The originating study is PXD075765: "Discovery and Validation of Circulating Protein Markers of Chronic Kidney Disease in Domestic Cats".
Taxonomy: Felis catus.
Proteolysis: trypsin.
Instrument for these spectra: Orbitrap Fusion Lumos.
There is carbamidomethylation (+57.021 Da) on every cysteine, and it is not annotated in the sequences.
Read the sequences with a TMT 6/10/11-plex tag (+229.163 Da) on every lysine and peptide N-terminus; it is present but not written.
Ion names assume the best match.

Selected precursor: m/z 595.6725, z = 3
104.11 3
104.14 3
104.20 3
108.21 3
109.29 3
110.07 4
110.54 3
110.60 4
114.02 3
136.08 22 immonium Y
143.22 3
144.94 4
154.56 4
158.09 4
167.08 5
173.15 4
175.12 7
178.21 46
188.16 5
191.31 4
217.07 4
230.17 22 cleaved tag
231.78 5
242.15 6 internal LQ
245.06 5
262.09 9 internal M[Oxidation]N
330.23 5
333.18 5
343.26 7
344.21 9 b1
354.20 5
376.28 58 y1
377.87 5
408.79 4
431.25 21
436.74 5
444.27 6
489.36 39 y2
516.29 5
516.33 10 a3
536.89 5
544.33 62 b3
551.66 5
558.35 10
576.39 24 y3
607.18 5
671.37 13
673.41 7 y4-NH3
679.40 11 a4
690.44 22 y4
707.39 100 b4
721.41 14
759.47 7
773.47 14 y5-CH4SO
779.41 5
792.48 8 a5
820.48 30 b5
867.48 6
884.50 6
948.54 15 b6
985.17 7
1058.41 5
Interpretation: NTVYLQM[Oxidation]NSLK - very strong, 99%
Modifications: oxidation on M7; Formula: C73[13C]8H135N17[15N]2O23S; Calculated mass: 1783.9908 Da; Error: +2.7 ppm; Share of listed intensity explained: 62%; Bonds covered: 9 of 10; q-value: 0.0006; Source protein: IgH variable region (A0A291NGX5); Species: Felis catus; Neutral mass: 1783.996 Da; Order not fixed by the main ion series: T2-V3